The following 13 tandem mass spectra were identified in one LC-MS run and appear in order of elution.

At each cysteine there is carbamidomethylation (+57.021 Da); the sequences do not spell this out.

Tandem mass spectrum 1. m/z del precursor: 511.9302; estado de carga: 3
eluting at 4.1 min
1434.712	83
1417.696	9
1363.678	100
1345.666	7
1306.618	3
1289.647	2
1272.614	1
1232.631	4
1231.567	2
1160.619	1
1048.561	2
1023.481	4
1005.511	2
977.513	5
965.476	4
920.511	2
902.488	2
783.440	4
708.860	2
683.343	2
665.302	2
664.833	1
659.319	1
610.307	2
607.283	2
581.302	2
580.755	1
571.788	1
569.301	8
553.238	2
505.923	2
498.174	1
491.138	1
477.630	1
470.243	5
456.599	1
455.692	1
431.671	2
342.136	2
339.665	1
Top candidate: VAGGSNAGHTIVHEGK (confident)
Modifications: none; Theoretical neutral mass: 1532.7696 Da; Precursor error: -0.5 ppm; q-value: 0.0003; Measured neutral mass: 1532.769 Da
Fragment assignments:
1434.712	83 y15
1417.696	9 y15-NH3
1363.678	100 y14
1345.666	7 y14-H2O
1306.618	3 ?
1289.647	2 y13-NH3
1272.614	1 ?
1232.631	4 ?
1231.567	2 ?
1160.619	1 ?
1048.561	2 y10
1023.481	4 ?
1005.511	2 ?
977.513	5 y9
965.476	4 b11
920.511	2 y8
902.488	2 y8-H2O
783.440	4 y7
708.860	2 y15-H2O++
683.343	2 ?
665.302	2 ?
664.833	1 ?
659.319	1 ?
610.307	2 ?
607.283	2 ?
581.302	2 ?
580.755	1 ?
571.788	1 ?
569.301	8 y5
553.238	2 ?
505.923	2 parent-H2O+++
498.174	1 ?
491.138	1 ?
477.630	1 ?
470.243	5 y4
456.599	1 ?
455.692	1 ?
431.671	2 ?
342.136	2 ?
339.665	1 ?

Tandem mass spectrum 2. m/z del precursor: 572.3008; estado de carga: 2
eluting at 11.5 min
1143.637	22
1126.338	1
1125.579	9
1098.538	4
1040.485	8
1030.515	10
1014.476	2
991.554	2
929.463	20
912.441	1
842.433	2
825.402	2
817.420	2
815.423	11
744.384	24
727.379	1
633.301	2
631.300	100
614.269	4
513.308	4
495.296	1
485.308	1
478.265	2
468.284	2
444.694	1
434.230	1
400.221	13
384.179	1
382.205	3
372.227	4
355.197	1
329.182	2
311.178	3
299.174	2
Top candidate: ITNALPACQR (confident)
Modifications: only the fixed ones; Theoretical neutral mass: 1142.5866 Da; Precursor error: +0.4 ppm; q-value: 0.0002; Measured neutral mass: 1142.587 Da
Fragment assignments:
1143.637	22 ?
1126.338	1 ?
1125.579	9 ?
1098.538	4 ?
1040.485	8 ?
1030.515	10 y9
1014.476	2 ?
991.554	2 ?
929.463	20 y8
912.441	1 y8-NH3
842.433	2 ?
825.402	2 ?
817.420	2 ?
815.423	11 y7
744.384	24 y6
727.379	1 ?
633.301	2 ?
631.300	100 y5
614.269	4 y5-NH3
513.308	4 b5
495.296	1 b5-H2O
485.308	1 a5
478.265	2 ?
468.284	2 ?
444.694	1 ?
434.230	1 ?
400.221	13 b4
384.179	1 ?
382.205	3 ?
372.227	4 a4
355.197	1 ?
329.182	2 b3
311.178	3 ?
299.174	2 int NAL

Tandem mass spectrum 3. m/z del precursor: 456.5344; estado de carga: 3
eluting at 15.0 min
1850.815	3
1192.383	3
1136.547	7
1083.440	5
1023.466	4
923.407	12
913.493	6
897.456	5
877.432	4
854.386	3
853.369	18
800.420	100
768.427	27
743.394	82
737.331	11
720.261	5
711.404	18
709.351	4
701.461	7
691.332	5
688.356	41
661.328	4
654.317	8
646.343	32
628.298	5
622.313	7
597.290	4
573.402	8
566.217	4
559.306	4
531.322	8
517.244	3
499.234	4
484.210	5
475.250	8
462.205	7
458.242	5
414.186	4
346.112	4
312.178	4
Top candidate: CANVADDFYHR (fairly confident)
Modifications: only the fixed ones; Theoretical neutral mass: 1366.5724 Da; Precursor error: +6.5 ppm; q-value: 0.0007; Measured neutral mass: 1366.581 Da
Fragment assignments:
1850.815	3 ?
1192.383	3 ?
1136.547	7 ?
1083.440	5 ?
1023.466	4 ?
923.407	12 y7
913.493	6 ?
897.456	5 ?
877.432	4 ?
854.386	3 ?
853.369	18 ?
800.420	100 ?
768.427	27 ?
743.394	82 ?
737.331	11 y5
720.261	5 ?
711.404	18 ?
709.351	4 ?
701.461	7 ?
691.332	5 ?
688.356	41 ?
661.328	4 ?
654.317	8 ?
646.343	32 ?
628.298	5 ?
622.313	7 y4
597.290	4 ?
573.402	8 ?
566.217	4 ?
559.306	4 ?
531.322	8 ?
517.244	3 ?
499.234	4 ?
484.210	5 ?
475.250	8 y3
462.205	7 y7++
458.242	5 ?
414.186	4 ?
346.112	4 b3
312.178	4 y2

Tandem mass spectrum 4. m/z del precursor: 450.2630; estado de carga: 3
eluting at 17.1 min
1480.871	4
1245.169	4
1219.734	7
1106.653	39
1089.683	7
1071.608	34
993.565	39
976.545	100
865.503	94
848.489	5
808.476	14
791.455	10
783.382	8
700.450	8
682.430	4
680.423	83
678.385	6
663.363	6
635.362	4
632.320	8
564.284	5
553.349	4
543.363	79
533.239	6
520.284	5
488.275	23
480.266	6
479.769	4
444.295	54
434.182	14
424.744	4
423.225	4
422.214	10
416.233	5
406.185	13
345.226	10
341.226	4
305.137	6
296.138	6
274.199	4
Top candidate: ELLQGQHVVAVR (confident)
Modifications: none; Theoretical neutral mass: 1347.7623 Da; Precursor error: +3.6 ppm; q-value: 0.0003; Measured neutral mass: 1347.767 Da
Fragment assignments:
1480.871	4 ?
1245.169	4 ?
1219.734	7 y11
1106.653	39 y10
1089.683	7 ?
1071.608	34 ?
993.565	39 y9
976.545	100 y9-NH3
865.503	94 y8
848.489	5 ?
808.476	14 y7
791.455	10 y7-NH3
783.382	8 ?
700.450	8 ?
682.430	4 ?
680.423	83 y6
678.385	6 ?
663.363	6 ?
635.362	4 ?
632.320	8 ?
564.284	5 ?
553.349	4 ?
543.363	79 y5
533.239	6 ?
520.284	5 ?
488.275	23 ?
480.266	6 ?
479.769	4 ?
444.295	54 y4
434.182	14 ?
424.744	4 y8-NH3++
423.225	4 ?
422.214	10 int GQHV
416.233	5 ?
406.185	13 ?
345.226	10 y3
341.226	4 ?
305.137	6 ?
296.138	6 ?
274.199	4 ?

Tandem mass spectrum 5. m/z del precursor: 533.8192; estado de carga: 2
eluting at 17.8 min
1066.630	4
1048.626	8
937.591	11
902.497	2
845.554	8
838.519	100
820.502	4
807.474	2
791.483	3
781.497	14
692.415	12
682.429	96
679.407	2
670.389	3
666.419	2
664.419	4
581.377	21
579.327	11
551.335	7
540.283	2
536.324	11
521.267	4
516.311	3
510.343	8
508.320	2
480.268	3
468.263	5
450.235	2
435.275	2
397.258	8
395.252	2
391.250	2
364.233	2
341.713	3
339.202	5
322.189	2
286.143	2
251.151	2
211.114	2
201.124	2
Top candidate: EVGVTALHIK (confident)
Modifications: none; Theoretical neutral mass: 1065.6182 Da; Precursor error: +5.2 ppm; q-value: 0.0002; Measured neutral mass: 1065.624 Da
Fragment assignments:
1066.630	4 parent
1048.626	8 ?
937.591	11 y9
902.497	2 b9-H2O
845.554	8 ?
838.519	100 y8
820.502	4 y8-H2O
807.474	2 ?
791.483	3 ?
781.497	14 y7
692.415	12 ?
682.429	96 y6
679.407	2 ?
670.389	3 b7
666.419	2 ?
664.419	4 y6-H2O
581.377	21 y5
579.327	11 ?
551.335	7 ?
540.283	2 ?
536.324	11 ?
521.267	4 ?
516.311	3 ?
510.343	8 y4
508.320	2 ?
480.268	3 ?
468.263	5 ?
450.235	2 ?
435.275	2 int ALHI
397.258	8 y3
395.252	2 ?
391.250	2 y7++
364.233	2 ?
341.713	3 y6++
339.202	5 ?
322.189	2 int ALH
286.143	2 b3
251.151	2 int LH
211.114	2 ?
201.124	2 a2

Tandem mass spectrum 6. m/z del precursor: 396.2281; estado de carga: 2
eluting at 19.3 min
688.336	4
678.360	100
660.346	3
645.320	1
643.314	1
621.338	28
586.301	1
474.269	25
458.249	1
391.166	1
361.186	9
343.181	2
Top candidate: LGFIEGR (confident)
Modifications: none; Theoretical neutral mass: 790.4337 Da; Precursor error: +10.0 ppm; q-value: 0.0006; Measured neutral mass: 790.442 Da
Fragment assignments:
688.336	4 ?
678.360	100 y6
660.346	3 y6-H2O
645.320	1 ?
643.314	1 ?
621.338	28 y5
586.301	1 ?
474.269	25 y4
458.249	1 ?
391.166	1 ?
361.186	9 y3
343.181	2 ?

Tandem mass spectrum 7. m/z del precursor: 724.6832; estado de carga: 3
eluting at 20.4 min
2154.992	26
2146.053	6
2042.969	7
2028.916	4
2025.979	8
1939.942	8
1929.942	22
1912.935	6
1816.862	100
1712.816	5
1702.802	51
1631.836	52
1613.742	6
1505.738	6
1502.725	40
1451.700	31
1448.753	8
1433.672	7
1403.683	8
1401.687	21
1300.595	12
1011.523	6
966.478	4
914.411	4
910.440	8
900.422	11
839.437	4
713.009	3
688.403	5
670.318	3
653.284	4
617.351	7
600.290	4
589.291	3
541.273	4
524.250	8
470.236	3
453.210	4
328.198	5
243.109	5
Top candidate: GANINAETTTGMTALHGAAEGGK (fairly confident)
Modifications: none; Theoretical neutral mass: 2171.0277 Da; Precursor error: +0.0 ppm; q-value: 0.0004; Measured neutral mass: 2171.028 Da
Fragment assignments:
2154.992	26 ?
2146.053	6 ?
2042.969	7 ?
2028.916	4 ?
2025.979	8 y21-H2O
1939.942	8 ?
1929.942	22 y20
1912.935	6 y20-NH3
1816.862	100 y19
1712.816	5 ?
1702.802	51 y18
1631.836	52 ?
1613.742	6 y17-H2O
1505.738	6 ?
1502.725	40 y16
1451.700	31 ?
1448.753	8 ?
1433.672	7 ?
1403.683	8 ?
1401.687	21 y15
1300.595	12 ?
1011.523	6 y11
966.478	4 ?
914.411	4 ?
910.440	8 ?
900.422	11 y19-NH3++
839.437	4 y9
713.009	3 ?
688.403	5 ?
670.318	3 b7
653.284	4 b7-NH3
617.351	7 ?
600.290	4 y13++
589.291	3 y7
541.273	4 b6
524.250	8 b6-NH3
470.236	3 b5
453.210	4 b5-NH3
328.198	5 ?
243.109	5 b3

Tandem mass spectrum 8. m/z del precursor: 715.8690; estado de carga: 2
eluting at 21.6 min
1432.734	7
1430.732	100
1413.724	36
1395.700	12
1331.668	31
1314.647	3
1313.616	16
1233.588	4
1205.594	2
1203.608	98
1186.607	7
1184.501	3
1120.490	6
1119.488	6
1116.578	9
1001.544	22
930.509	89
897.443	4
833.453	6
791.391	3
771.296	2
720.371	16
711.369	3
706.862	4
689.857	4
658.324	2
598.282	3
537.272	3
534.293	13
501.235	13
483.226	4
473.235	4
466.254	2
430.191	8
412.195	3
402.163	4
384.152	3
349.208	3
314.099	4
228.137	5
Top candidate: VQSDAPLWNATTK (confident)
Modifications: none; Theoretical neutral mass: 1429.7201 Da; Precursor error: +2.3 ppm; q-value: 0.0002; Measured neutral mass: 1429.723 Da
Fragment assignments:
1432.734	7 ?
1430.732	100 parent
1413.724	36 ?
1395.700	12 ?
1331.668	31 y12
1314.647	3 y12-NH3
1313.616	16 ?
1233.588	4 ?
1205.594	2 ?
1203.608	98 y11
1186.607	7 ?
1184.501	3 ?
1120.490	6 ?
1119.488	6 ?
1116.578	9 y10
1001.544	22 y9
930.509	89 y8
897.443	4 b8
833.453	6 y7
791.391	3 ?
771.296	2 ?
720.371	16 y6
711.369	3 b7
706.862	4 parent-H2O++
689.857	4 ?
658.324	2 ?
598.282	3 b6
537.272	3 ?
534.293	13 y5
501.235	13 b5
483.226	4 b5-H2O
473.235	4 a5
466.254	2 ?
430.191	8 b4
412.195	3 ?
402.163	4 int QSDA
384.152	3 ?
349.208	3 y3
314.099	4 ?
228.137	5 b2

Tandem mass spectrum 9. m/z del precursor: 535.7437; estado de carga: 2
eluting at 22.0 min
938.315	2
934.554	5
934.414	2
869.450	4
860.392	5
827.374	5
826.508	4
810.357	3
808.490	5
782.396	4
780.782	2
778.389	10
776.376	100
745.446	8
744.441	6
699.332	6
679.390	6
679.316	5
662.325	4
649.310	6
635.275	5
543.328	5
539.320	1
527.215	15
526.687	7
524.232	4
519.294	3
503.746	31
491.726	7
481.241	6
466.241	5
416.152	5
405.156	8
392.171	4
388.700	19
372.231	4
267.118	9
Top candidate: M(ox)FPCFPQK (confident)
Modifications: oxidation on M1; Theoretical neutral mass: 1069.4725 Da; Precursor error: +0.3 ppm; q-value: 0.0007; Measured neutral mass: 1069.473 Da
Fragment assignments:
938.315	2 ?
934.554	5 ?
934.414	2 ?
869.450	4 ?
860.392	5 ?
827.374	5 ?
826.508	4 ?
810.357	3 ?
808.490	5 ?
782.396	4 ?
780.782	2 ?
778.389	10 ?
776.376	100 y6
745.446	8 ?
744.441	6 ?
699.332	6 ?
679.390	6 ?
679.316	5 y5
662.325	4 ?
649.310	6 ?
635.275	5 ?
543.328	5 ?
539.320	1 ?
527.215	15 ?
526.687	7 ?
524.232	4 ?
519.294	3 y4
503.746	31 parent-CH4SO++
491.726	7 ?
481.241	6 ?
466.241	5 ?
416.152	5 ?
405.156	8 ?
392.171	4 b3
388.700	19 ?
372.231	4 y3
267.118	9 a2

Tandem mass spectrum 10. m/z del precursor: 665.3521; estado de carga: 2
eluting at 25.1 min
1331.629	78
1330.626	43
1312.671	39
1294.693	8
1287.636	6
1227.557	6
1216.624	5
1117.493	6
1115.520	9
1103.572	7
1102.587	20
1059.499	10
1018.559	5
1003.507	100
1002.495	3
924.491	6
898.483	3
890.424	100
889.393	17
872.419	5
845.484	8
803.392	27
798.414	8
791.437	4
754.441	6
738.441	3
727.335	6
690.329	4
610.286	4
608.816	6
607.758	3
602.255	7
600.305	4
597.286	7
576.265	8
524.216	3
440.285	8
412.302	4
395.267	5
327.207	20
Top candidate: LNVISNLEEGNK (confident)
Modifications: none; Theoretical neutral mass: 1328.6936 Da; Precursor error: -3.0 ppm; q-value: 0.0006; Measured neutral mass: 1328.690 Da
Fragment assignments:
1331.629	78 ?
1330.626	43 ?
1312.671	39 ?
1294.693	8 ?
1287.636	6 ?
1227.557	6 ?
1216.624	5 y11
1117.493	6 ?
1115.520	9 ?
1103.572	7 ?
1102.587	20 y10
1059.499	10 ?
1018.559	5 ?
1003.507	100 y9
1002.495	3 ?
924.491	6 ?
898.483	3 ?
890.424	100 y8
889.393	17 ?
872.419	5 y8-H2O
845.484	8 ?
803.392	27 y7
798.414	8 ?
791.437	4 ?
754.441	6 b7
738.441	3 ?
727.335	6 ?
690.329	4 ?
610.286	4 ?
608.816	6 y11++
607.758	3 ?
602.255	7 ?
600.305	4 y11-NH3++
597.286	7 ?
576.265	8 y5
524.216	3 ?
440.285	8 b4
412.302	4 ?
395.267	5 ?
327.207	20 b3

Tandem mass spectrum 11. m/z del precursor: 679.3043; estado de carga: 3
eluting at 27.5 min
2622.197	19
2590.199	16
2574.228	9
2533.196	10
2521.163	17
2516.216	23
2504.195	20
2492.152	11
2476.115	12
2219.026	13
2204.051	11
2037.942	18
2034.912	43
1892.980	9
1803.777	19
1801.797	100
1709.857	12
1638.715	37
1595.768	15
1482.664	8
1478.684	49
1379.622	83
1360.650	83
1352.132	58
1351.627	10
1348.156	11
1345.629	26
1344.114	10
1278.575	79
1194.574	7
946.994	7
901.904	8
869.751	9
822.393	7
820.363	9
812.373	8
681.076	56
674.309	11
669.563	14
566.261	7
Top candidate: SFYCVTPGNQMEHFYR (fairly confident)
Modifications: only the fixed ones; Theoretical neutral mass: 2034.8717 Da; Precursor error: +9.5 ppm; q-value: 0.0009; Measured neutral mass: 2034.891 Da
Fragment assignments:
2622.197	19 ?
2590.199	16 ?
2574.228	9 ?
2533.196	10 ?
2521.163	17 ?
2516.216	23 ?
2504.195	20 ?
2492.152	11 ?
2476.115	12 ?
2219.026	13 ?
2204.051	11 ?
2037.942	18 ?
2034.912	43 ?
1892.980	9 ?
1803.777	19 ?
1801.797	100 y14
1709.857	12 ?
1638.715	37 y13
1595.768	15 ?
1482.664	8 ?
1478.684	49 y12
1379.622	83 y11
1360.650	83 ?
1352.132	58 ?
1351.627	10 ?
1348.156	11 ?
1345.629	26 ?
1344.114	10 ?
1278.575	79 y10
1194.574	7 ?
946.994	7 ?
901.904	8 ?
869.751	9 ?
822.393	7 ?
820.363	9 ?
812.373	8 ?
681.076	56 ?
674.309	11 ?
669.563	14 ?
566.261	7 ?

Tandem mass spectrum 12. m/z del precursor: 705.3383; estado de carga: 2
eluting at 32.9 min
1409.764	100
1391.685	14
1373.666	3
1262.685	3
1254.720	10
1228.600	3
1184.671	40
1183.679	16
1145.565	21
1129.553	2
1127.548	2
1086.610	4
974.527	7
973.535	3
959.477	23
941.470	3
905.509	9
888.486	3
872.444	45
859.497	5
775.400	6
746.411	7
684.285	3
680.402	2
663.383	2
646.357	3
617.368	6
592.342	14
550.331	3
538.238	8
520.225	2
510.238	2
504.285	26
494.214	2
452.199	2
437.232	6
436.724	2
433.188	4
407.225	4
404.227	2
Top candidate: YTWSPAGGWWAK (fairly confident)
Modifications: none; Theoretical neutral mass: 1408.6564 Da; Precursor error: +4.0 ppm; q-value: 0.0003; Measured neutral mass: 1408.662 Da
Fragment assignments:
1409.764	100 ?
1391.685	14 ?
1373.666	3 ?
1262.685	3 ?
1254.720	10 ?
1228.600	3 y11-H2O
1184.671	40 ?
1183.679	16 ?
1145.565	21 y10
1129.553	2 ?
1127.548	2 y10-H2O
1086.610	4 ?
974.527	7 ?
973.535	3 ?
959.477	23 y9
941.470	3 y9-H2O
905.509	9 ?
888.486	3 ?
872.444	45 y8
859.497	5 ?
775.400	6 y7
746.411	7 ?
684.285	3 ?
680.402	2 ?
663.383	2 ?
646.357	3 ?
617.368	6 ?
592.342	14 ?
550.331	3 ?
538.238	8 b4
520.225	2 b4-H2O
510.238	2 a4
504.285	26 ?
494.214	2 ?
452.199	2 ?
437.232	6 ?
436.724	2 y8++
433.188	4 b3-H2O
407.225	4 ?
404.227	2 y3
Likely co-fragmented peptide: GPAPLNLEIPPYK [z=2] - 504.285 y4; 617.368 y5; 663.383 b7; 746.411 y6; 859.497 y7; 905.509 b9; 973.535 y8; 1183.679 y10; 1254.720 y11; 1262.685 b12

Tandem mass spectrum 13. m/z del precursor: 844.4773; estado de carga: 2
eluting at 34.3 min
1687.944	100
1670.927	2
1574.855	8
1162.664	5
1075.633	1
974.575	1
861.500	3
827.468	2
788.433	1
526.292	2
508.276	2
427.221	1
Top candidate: LPESVSTINQALFIR (fairly confident)
Modifications: none; Theoretical neutral mass: 1686.9305 Da; Precursor error: +5.7 ppm; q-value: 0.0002; Measured neutral mass: 1686.940 Da
Fragment assignments:
1687.944	100 parent
1670.927	2 ?
1574.855	8 y14
1162.664	5 y10
1075.633	1 y9
974.575	1 y8
861.500	3 y7
827.468	2 ?
788.433	1 ?
526.292	2 b5
508.276	2 b5-H2O
427.221	1 b4

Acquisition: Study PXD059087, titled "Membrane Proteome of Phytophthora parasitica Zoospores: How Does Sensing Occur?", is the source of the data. Sample species: Phytophthora nicotianae. Recorded for this sample: material: zoospore flagella membrane fraction; time: zoospore stage; medium: V8 liquid medium, then 2% water agar for 7 days, zoospores released in water; extract: membrane-enriched (Mem-PER), SDS-PAGE gel band in-gel tryptic digest. The protease here was trypsin. The data come from timsTOF Pro.